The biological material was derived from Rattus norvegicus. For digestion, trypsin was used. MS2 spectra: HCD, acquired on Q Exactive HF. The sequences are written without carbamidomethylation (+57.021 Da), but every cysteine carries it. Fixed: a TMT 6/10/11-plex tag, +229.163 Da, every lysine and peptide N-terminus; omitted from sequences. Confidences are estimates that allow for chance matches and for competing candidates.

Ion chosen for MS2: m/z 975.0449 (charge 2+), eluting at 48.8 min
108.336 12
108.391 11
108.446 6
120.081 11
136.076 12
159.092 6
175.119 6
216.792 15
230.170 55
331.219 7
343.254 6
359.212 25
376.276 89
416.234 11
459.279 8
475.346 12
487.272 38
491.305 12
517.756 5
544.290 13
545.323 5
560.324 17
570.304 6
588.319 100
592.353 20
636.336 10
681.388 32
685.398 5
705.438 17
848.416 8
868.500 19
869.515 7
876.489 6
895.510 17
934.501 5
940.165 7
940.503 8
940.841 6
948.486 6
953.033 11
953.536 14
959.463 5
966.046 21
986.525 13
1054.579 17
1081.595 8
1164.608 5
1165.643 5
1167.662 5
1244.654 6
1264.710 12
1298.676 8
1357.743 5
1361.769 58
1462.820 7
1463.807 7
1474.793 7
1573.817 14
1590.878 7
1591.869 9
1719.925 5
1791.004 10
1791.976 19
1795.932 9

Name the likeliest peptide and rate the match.
EGATPPIWYLTDK
Assignment confidence: almost certain, 99%
Close rivals: nothing close

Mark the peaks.
- 376.276: y1
- 491.305: y2
- 592.353: y3
- 705.438: y4
- 868.500: y5
- 1054.579: y6
- 1167.662: y7
- 1264.710: y8
- 1361.769: y9
- 681.388: y9++
- 1462.820: y10
- 1590.878: y12
- 359.212: b1
- 416.234: b2
- 487.272: b3
- 588.319: b4
- 895.510: b7
- 1081.595: b8
- 1244.654: b9
- 1357.743: b10
- 1573.817: b12
- 570.304: b4-H2O
- 331.219: a1
- 459.279: a3
- 560.324: a4
- 966.046: prec-H2O++
- 136.076: imm(Y)
- 159.092: imm(W)
- 230.170: tag ion
- 1591.869: y12 iso1

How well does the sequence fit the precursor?
Error in ppm: +2.1 (calculated m/z 975.0429).

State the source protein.
Double-stranded RNA-specific adenosine deaminase (Adar, P55266), residues 296 to 308.

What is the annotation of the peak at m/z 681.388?
Peak at m/z 681.388, assigned y9++: the last 9 residues (PPIWYLTDK), charge 2+.

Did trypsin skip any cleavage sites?
No site was missed.